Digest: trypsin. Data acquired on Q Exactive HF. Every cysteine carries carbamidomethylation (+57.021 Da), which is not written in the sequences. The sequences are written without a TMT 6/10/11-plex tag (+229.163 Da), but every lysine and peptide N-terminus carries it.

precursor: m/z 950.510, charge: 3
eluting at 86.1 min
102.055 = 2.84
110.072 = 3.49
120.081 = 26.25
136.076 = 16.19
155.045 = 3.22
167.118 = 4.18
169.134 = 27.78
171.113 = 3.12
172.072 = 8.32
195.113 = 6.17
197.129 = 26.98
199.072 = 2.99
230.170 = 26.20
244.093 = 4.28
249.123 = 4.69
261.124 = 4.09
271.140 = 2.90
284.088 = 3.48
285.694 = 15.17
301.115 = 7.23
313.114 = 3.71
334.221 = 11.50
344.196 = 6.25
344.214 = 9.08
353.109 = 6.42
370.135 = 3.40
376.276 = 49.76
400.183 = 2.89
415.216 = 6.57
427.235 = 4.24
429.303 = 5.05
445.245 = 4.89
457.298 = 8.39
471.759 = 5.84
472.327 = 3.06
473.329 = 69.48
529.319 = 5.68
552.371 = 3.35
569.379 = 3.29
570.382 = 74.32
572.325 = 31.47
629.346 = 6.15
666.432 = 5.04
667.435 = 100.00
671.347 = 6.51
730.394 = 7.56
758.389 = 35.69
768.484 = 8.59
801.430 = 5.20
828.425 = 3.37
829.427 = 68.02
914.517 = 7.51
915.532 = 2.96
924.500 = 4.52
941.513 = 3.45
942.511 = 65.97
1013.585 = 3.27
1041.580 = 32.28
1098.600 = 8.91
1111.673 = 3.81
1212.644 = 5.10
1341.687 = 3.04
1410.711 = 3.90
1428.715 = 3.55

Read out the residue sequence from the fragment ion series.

Precursor (3+) at m/z 950.510: neutral mass 2848.508 Da.

From a start of water plus a proton (19.018), the y ions read from the C-terminal end:
y1 376.276: +357.258 = K(+229.16)
y2 473.329: +97.053 = P
y3 570.382: +97.053 = P
y4 667.435: +97.053 = P
y5 768.484: +101.049 = T
y 1111.673: +343.189 = an unread stretch
Final y -> MH+: 1737.84 = an unread stretch

Take a proton (1.007) as the start and read the b series from the N-terminus:
b1 344.214: +343.207 = N with the terminal +229.16
b2 457.298: +113.084 = L/I
b3 572.325: +115.027 = D
b4 629.346: +57.021 = G
b5 758.389: +129.043 = E
b6 829.427: +71.038 = A
b7 942.511: +113.084 = L/I
b8 1041.580: +99.069 = V
b9 1098.600: +57.020 = G
b10 1212.644: +114.044 = N
b11 1341.687: +129.043 = E
b12 1428.715: +87.028 = S

The complement of y 1111.673 lies 310.13 from b 1428.715: a gap, perhaps F + Y

Putting the steps together: NLDGEALVGNES[310.13 Da][343.189 Da]TPPPK. This is not a full sequence. L = Leu or Ile.

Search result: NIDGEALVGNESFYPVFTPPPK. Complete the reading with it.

Gap 310.13 -> FY (310.132)
Gap 343.189 -> PVF (343.190)
Total: 2848.505 Da calculated, 2848.508 Da from the precursor.

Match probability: 99%
Annotated peaks:
102.055,imm(E)
120.081,imm(F)
136.076,imm(Y)
167.118,internal-PP-CO
169.134,internal-PV-CO
172.072,internal-GN
195.113,internal-PP
197.129,internal-PV
230.170,cleaved tag
244.093,internal-NE
249.123,internal-FT
261.124,internal-YP
271.140,internal-VGN
285.694,y3++
301.115,internal-GNE
334.221,y4++
344.196,internal-PVF
344.214,b1
376.276,y1
400.183,internal-VGNE
429.303,a2
445.245,internal-PVFT
457.298,b2
473.329,y2
552.371,y3-H2O
570.382,y3
572.325,b3
629.346,b4
667.435,y4
730.394,a5
758.389,b5
768.484,y5
801.430,a6
829.427,b6
914.517,a7
924.500,b7-H2O
942.511,b7
1013.585,a8
1041.580,b8
1098.600,b9
1111.673,y8
1212.644,b10
1341.687,b11
1410.711,b12-H2O
1428.715,b12